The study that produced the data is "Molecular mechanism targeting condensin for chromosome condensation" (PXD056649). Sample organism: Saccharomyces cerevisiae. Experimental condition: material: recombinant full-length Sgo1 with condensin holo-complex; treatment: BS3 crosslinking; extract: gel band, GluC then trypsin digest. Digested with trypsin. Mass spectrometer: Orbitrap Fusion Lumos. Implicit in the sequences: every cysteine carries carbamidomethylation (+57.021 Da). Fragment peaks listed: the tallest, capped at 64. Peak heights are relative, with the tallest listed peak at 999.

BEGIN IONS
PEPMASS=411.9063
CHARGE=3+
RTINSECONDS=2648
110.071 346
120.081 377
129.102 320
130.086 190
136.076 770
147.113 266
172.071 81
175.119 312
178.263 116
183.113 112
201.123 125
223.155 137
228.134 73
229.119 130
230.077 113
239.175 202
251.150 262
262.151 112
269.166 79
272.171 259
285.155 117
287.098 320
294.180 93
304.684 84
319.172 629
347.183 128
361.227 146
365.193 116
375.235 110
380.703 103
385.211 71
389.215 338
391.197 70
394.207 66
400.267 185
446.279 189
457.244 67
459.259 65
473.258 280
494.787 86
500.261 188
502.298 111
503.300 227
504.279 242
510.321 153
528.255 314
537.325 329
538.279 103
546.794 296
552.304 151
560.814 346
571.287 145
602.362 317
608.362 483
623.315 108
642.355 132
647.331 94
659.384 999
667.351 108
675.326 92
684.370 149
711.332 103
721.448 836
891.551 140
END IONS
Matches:
1. IDNGILAHKPR (confidence 0.99)
Modified residues: none
Chemical formula: C54H92N18O15
Precursor error: -1.5 ppm
Explained intensity: 37%
Bonds covered: 9 of 10
Taxon: Saccharomyces cerevisiae
Measured neutral mass: 1232.697 Da
Stretches of unproven order: G4-I5
Ion assignments: 110.071 imm. H | 175.119 y1 | 201.123 a2 | 229.119 b2 | 269.166 y4^2 | 272.171 y2 | 285.155 NGI internal | 287.098 DNG internal | 304.684 y5^2 | 361.227 y6^2 | 400.267 y3 | 446.279 y8^2 | 473.258 b9-NH3^2 | 494.787 y9-NH3^2 | 503.300 y9^2 | 537.325 y4 | 552.304 y10-NH3^2 | 560.814 y10^2 | 608.362 y5 | 721.448 y6 | 891.551 y8